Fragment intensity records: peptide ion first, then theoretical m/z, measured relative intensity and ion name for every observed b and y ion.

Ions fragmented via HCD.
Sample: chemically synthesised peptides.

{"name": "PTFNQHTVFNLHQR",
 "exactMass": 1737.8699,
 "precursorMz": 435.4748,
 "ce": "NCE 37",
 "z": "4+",
 "x": [175.119, 199.108, 220.622, 303.178, 334.185, 413.696, 440.236, 553.320, 650.328, 667.363, 814.432, 913.500, 1014.548],
 "rel_int": [100, 15, 20, 62, 11, 14, 95, 48, 14, 67, 73, 35, 51],
 "assignment": ["y1", "b2", "y3++", "y2", "y5++", "b7++", "y3", "y4", "b11++", "y5", "y6", "y7", "y8"]}

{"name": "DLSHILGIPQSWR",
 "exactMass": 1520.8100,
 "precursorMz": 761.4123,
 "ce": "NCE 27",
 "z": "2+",
 "x": [175.119, 229.118, 316.150, 361.198, 448.230, 453.209, 566.293, 576.289, 603.841, 647.357, 673.342, 674.356, 679.377, 703.899, 736.399, 786.426, 843.447, 849.483, 956.531, 1069.615, 1074.594, 1161.626, 1206.674, 1293.706, 1347.706],
 "rel_int": [6, 3, 1, 2, 2, 53, 65, 3, 29, 19, 84, 21, 42, 7, 25, 12, 81, 40, 100, 39, 2, 1, 2, 2, 2],
 "assignment": ["y1", "b2", "b3", "y2", "y3", "b4", "b5", "y4", "y10++", "y11++", "y5", "b12++", "b6", "y12++", "b7", "y6", "y7", "b8", "y8", "y9", "b10", "b11", "y10", "y11", "b12"]}

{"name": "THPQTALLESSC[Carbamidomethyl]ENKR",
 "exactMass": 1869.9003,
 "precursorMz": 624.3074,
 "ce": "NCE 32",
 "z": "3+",
 "x": [175.119, 239.114, 283.140, 303.214, 318.659, 336.167, 353.669, 375.201, 397.185, 417.257, 431.743, 440.701, 464.225, 505.222, 546.299, 561.764, 565.273, 618.306, 636.310, 653.825, 704.348, 706.330, 749.394, 768.378, 793.362, 816.904, 862.478, 880.394, 1009.437, 1078.553, 1122.521, 1235.605, 1306.642, 1407.690],
 "rel_int": [7, 74, 1, 2, 2, 1, 2, 2, 4, 4, 1, 8, 1, 4, 5, 4, 3, 7, 9, 2, 9, 9, 19, 5, 13, 100, 7, 29, 27, 1, 20, 8, 6, 10],
 "assignment": ["y1", "b2", "b5++", "y2", "b6++", "b3", "y5++", "b7++", "y6++", "y3", "b8++", "y7++", "b4", "y8++", "y4", "y9++", "b5", "y10++", "b6", "y11++", "y12++", "y5", "b7", "y13++", "y6", "y14++", "b8", "y7", "y8", "b10", "y9", "y10", "y11", "y12"]}

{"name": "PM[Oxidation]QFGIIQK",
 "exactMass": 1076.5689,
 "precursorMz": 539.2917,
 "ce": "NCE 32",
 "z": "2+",
 "x": [147.113, 245.095, 275.171, 373.154, 388.255, 490.765, 520.222, 558.361, 577.244, 690.328, 705.429, 803.412, 833.488, 931.471, 980.523],
 "rel_int": [94, 100, 53, 53, 48, 26, 20, 31, 36, 99, 60, 39, 63, 13, 40],
 "assignment": ["y1", "b2", "y2", "b3", "y3", "y8++", "b4", "y5", "b5", "b6", "y6", "b7", "y7", "b8", "y8"]}

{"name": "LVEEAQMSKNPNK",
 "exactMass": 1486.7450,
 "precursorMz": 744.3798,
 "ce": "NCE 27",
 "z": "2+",
 "x": [147.113, 213.160, 261.156, 342.202, 358.208, 471.245, 472.251, 509.261, 542.282, 573.782, 600.346, 638.304, 670.341, 687.378, 687.838, 801.381, 818.419, 946.477, 1016.508, 1017.515, 1130.551, 1146.557, 1275.600, 1341.647],
 "rel_int": [4, 40, 4, 18, 62, 18, 39, 9, 11, 23, 12, 100, 25, 46, 25, 17, 41, 36, 13, 41, 32, 25, 32, 6],
 "assignment": ["y1", "b2", "y2", "b3", "y3", "b4", "y4", "y9++", "b5", "y10++", "y5", "y11++", "b6", "y6", "y12++", "b7", "y7", "y8", "b9", "y9", "b10", "y10", "y11", "b12"]}

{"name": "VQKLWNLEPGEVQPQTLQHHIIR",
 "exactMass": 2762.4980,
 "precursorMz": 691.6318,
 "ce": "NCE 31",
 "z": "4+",
 "x": [175.119, 228.134, 269.677, 288.203, 338.206, 356.229, 385.221, 401.287, 402.235, 414.907, 441.763, 458.777, 469.313, 506.285, 509.301, 538.346, 573.331, 584.988, 621.857, 647.843, 655.393, 675.405, 685.886, 735.420, 769.436, 799.942, 803.464, 828.452, 846.131, 876.979, 882.520, 916.548, 924.486, 941.500, 1011.562, 1017.595, 1145.654, 1242.707, 1294.679, 1370.765],
 "rel_int": [12, 32, 1, 7, 5, 3, 5, 8, 1, 3, 9, 1, 8, 9, 5, 16, 3, 84, 73, 2, 10, 13, 7, 11, 9, 6, 8, 15, 2, 100, 7, 4, 2, 4, 11, 7, 2, 35, 2, 4],
 "assignment": ["y1", "b2", "y4++", "y2", "y5++", "b3", "b6++", "y3", "y6++", "y10+++", "b7++", "y7++", "b4", "b8++", "y8++", "y4", "y9++", "y15+++", "y10++", "b11++", "b5", "y5", "y11++", "y12++", "b6", "y13++", "y6", "y14++", "y21+++", "y15++", "b7", "y7", "b16++", "y16++", "b8", "y8", "y9", "y10", "b11", "y11"]}

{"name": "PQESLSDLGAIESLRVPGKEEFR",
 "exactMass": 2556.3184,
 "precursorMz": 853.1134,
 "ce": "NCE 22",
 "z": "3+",
 "x": [175.119, 226.119, 322.187, 355.161, 442.193, 555.277, 642.309, 659.367, 780.431, 844.460, 901.002, 958.515, 1002.031, 1058.573, 1102.089, 1166.611],
 "rel_int": [11, 67, 15, 33, 9, 15, 7, 6, 7, 65, 41, 18, 62, 15, 27, 100],
 "assignment": ["y1", "b2", "y2", "b3", "b4", "b5", "b6", "y11++", "y13++", "y15++", "y16++", "y17++", "y18++", "y19++", "y20++", "y21++"]}

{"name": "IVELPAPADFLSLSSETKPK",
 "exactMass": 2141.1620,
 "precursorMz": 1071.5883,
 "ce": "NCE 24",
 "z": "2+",
 "x": [213.160, 244.166, 342.202, 455.286, 623.376, 760.404, 776.415, 844.449, 900.991, 965.512, 998.536, 1053.562, 1089.615, 1519.800, 1687.890, 1899.011],
 "rel_int": [12, 7, 55, 21, 20, 14, 10, 100, 55, 22, 16, 17, 7, 32, 62, 8],
 "assignment": ["b2", "y2", "b3", "b4", "b6", "y14++", "y7", "y16++", "y17++", "y18++", "b19++", "b10", "y10", "y14", "y16", "b18"]}

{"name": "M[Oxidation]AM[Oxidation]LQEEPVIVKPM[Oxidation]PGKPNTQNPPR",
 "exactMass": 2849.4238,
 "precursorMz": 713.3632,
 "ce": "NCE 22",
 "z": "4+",
 "x": [219.080, 366.115, 369.224, 462.238, 479.199, 483.914, 526.612, 559.635, 597.330, 603.323, 607.258, 662.703, 676.841, 701.359, 705.717, 725.367, 736.300, 748.732, 789.414, 791.418, 829.113, 838.949, 865.343, 878.124, 895.491, 901.803, 923.469, 993.551, 1058.073, 1122.594, 1273.617],
 "rel_int": [29, 45, 4, 18, 27, 7, 10, 5, 9, 4, 33, 62, 9, 10, 41, 50, 14, 100, 12, 72, 68, 7, 14, 45, 7, 8, 8, 13, 5, 6, 4],
 "assignment": ["b2", "b3", "y3", "y8++", "b4", "y13+++", "y14+++", "y15+++", "y16+++", "y11++", "b5", "y18+++", "y12++", "b12++", "y19+++", "y13++", "b6", "y20+++", "y14++", "y21+++", "y22+++", "y15++", "b7", "y23+++", "y16++", "y24+++", "y8", "y18++", "y19++", "y20++", "b11"]}

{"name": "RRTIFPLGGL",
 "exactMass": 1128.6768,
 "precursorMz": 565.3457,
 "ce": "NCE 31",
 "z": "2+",
 "x": [132.102, 189.123, 246.145, 337.708, 386.235, 442.777, 456.282, 471.288, 499.798, 527.341, 603.350, 674.410, 884.547, 998.589],
 "rel_int": [78, 40, 19, 17, 65, 92, 100, 60, 69, 17, 32, 30, 15, 12],
 "assignment": ["y1", "y2", "y3", "b5++", "b6++", "b7++", "y5", "b8++", "b9++", "b4", "y6", "b5", "b7", "b9"]}